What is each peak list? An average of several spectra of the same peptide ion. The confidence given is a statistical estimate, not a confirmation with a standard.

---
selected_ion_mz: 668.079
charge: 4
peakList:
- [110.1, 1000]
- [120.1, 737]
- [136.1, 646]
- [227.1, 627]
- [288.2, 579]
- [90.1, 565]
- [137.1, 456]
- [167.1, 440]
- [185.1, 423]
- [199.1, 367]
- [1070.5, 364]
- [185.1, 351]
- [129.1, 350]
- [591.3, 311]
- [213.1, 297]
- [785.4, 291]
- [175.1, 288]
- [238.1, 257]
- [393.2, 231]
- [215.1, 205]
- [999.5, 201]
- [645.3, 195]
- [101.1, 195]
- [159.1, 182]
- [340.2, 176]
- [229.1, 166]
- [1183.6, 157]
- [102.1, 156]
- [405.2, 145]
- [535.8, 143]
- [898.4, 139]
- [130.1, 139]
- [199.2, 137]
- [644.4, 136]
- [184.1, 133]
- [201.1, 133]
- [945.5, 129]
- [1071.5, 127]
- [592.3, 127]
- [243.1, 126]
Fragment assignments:
ion	m/z
y7	945.5
y13(2+)	785.4
b8	999.5
y1-17	215.1
a1	101.1
imm(H)	110.1
imm(F)	120.1
Best candidate: KH[Carbamidomethyl]FESTPDTPEIIATIHGEGY[Carbamidomethyl]R[Carbamidomethyl], probability 40%; or KHFESTPD[Carbamidomethyl]TPEIIATIHGEGY[Carbamidomethyl]R[Carbamidomethyl], probability 10%; or KHFE[Carbamidomethyl]STPDTPEIIATIHGEGY[Carbamidomethyl]R[Carbamidomethyl], probability 10%; or something else, probability 40%

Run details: The sample was prepared from Escherichia coli. Ions fragmented via HCD. Low-resolution MS/MS; allow 0.5 m/z on fragment masses.